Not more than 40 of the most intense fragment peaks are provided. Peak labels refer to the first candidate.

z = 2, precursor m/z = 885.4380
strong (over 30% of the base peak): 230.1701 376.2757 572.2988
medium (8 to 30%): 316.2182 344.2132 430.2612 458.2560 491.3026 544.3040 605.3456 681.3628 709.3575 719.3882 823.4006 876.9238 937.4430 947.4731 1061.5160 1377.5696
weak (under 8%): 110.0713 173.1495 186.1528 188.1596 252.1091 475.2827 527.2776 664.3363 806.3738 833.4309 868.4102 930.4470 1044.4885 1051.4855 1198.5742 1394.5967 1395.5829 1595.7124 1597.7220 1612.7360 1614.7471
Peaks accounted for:
m/z 376.28: y1
m/z 491.30: y2
m/z 605.35: y3
m/z 719.39: y4
m/z 833.43: y5
m/z 947.47: y6
m/z 1061.52: y7
m/z 1198.57: y8
m/z 344.21: b1
m/z 458.26: b2
m/z 572.30: b3
m/z 709.36: b4
m/z 823.40: b5
m/z 937.44: b6
m/z 1051.49: b7
m/z 1394.60: b10
m/z 930.45: y6-NH3
m/z 1044.49: y7-NH3
m/z 806.37: b5-NH3
m/z 1377.57: b10-NH3
m/z 316.22: a1
m/z 430.26: a2
m/z 544.30: a3
m/z 681.36: a4
m/z 876.92: precursor-NH3 2+
m/z 252.11: int(NH)
m/z 110.07: H immonium
m/z 230.17: cleaved tag
Match: (tmt)-NNNHNNNNNDK(tmt)
Estimated confidence: 99%
Elemental formula: C64[13C]8H114N24[15N]2O26; Backbone bonds with an ion: 10 of 10; Protein: Uncharacterized protein (PF3D7_0108300, Q8I259); Location: 2108-2118; Protein's organism: Plasmodium falciparum; Order not shown by the fragments: none

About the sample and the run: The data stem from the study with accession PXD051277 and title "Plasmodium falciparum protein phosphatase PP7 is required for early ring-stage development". Derived from Plasmodium falciparum 3D7. Experimental condition: strain: 3D7 DiCre PP7-HA:loxP; material: schizonts (saponin-lysed parasite pellet); medium: RPMI 1640 with Albumax II in human erythrocytes; extract: SMOAC phosphopeptide enrichment, basic reversed-phase fractionation; tmt channels: vehicle (DMSO) vs rapamycin-induced PP7 disruption, 5 each; fraction: fraction 4. Protease used: trypsin. Measured on Orbitrap Eclipse (HCD).